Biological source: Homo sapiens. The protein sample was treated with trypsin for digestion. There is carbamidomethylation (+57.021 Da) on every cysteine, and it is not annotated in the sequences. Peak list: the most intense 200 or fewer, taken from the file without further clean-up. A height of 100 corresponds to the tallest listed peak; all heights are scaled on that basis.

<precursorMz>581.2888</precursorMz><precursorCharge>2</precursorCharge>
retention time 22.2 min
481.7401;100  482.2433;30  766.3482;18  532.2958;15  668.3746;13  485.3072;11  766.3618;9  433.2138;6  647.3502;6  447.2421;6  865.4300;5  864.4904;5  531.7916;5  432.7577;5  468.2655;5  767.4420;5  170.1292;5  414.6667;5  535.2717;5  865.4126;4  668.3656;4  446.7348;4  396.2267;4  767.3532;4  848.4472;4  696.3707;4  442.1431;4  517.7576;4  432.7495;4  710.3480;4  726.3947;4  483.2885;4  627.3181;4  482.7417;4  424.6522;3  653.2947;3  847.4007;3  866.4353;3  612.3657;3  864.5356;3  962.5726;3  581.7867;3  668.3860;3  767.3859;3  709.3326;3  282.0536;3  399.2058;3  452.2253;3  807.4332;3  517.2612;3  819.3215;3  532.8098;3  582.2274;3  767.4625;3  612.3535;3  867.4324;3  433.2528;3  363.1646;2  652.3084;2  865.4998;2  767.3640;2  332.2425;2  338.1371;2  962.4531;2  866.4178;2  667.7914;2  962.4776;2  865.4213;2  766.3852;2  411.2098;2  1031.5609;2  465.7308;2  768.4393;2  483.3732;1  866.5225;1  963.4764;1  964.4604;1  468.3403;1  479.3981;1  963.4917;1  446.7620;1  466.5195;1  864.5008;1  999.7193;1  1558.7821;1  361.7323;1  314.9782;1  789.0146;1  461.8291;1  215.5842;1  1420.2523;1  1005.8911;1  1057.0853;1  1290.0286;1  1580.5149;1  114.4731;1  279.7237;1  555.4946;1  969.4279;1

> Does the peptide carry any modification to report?
Affirmative: phosphorylation on S8.

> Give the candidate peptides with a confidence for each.
AGAPVGGS[Phospho]PGLAK
Reliability: 99%
Other possibilities: none

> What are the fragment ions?
485.31 -> y5; 652.31 -> y6; 709.33 -> y7; 766.35 -> y8; 865.42 -> y9; 433.21 -> y9++; 962.48 -> y10; 481.74 -> y10++; 517.26 -> y11++; 396.23 -> b5; 668.37 -> y8-H3PO4; 767.44 -> y9-H3PO4; 847.40 -> y9-H2O; 864.49 -> y10-H3PO4; 432.75 -> y10-H3PO4++; 468.27 -> y11-H3PO4++; 532.30 -> prec-H3PO4++; 433.25 -> y10-H3PO4++ M+1; 482.24 -> y10++ M+1; 482.74 -> y10++ M+2; 767.35 -> y8 M+1; 768.44 -> y9-H3PO4 M+1; 963.48 -> y10 M+1

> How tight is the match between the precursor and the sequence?
Against the calculated m/z of 581.2868, the error is +3.4 ppm.

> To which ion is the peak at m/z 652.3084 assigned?
The peak at m/z 652.3084 belongs to y6, i.e. the last 6 residues (SPGLAK), charge 1+.